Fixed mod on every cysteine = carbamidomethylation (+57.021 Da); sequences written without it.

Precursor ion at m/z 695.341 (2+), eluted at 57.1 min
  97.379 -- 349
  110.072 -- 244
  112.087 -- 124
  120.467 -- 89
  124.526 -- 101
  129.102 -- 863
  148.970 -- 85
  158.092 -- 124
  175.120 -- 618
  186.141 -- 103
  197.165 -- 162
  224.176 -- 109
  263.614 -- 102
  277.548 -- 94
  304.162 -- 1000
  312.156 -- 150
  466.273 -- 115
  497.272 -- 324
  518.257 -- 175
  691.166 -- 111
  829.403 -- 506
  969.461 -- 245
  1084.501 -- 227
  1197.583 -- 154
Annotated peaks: 175.120 (y1), 304.162 (y2), 518.257 (y4), 829.403 (y7), 158.092 (y1-NH3), 969.461 (y9-CH4SO), 1197.583 (y11-CH4SO), 224.176 (b2-H2O), 497.272 (b5-CH4SO), 312.156 (int. PVD), 112.087 (imm R-NH3)
Possible identities:
- KLDGM(+15.99)PVDVDER (confidence 0.90)
PTMs: oxidation on M5
Elemental formula: C57H96N16O22S
Theoretical neutral mass: 1388.6606 Da
Share of listed intensity explained: 57%
Protein match: Dynein axonemal light chain 1 (LC1, Q9XHH2)
Position in protein: 178-189
Measured neutral mass: 1388.667 Da
Order taken from the database: K1-M5, P6-D8, V9-D10

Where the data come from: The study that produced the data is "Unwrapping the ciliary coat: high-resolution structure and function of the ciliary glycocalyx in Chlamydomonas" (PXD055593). This one is from Chlamydomonas reinhardtii. Sample conditions: strain: M32; genotype: wild type; material: isolated cilia. The digest was prepared with trypsin. The fragmentation method was HCD, and the measurements were made on Q Exactive HF.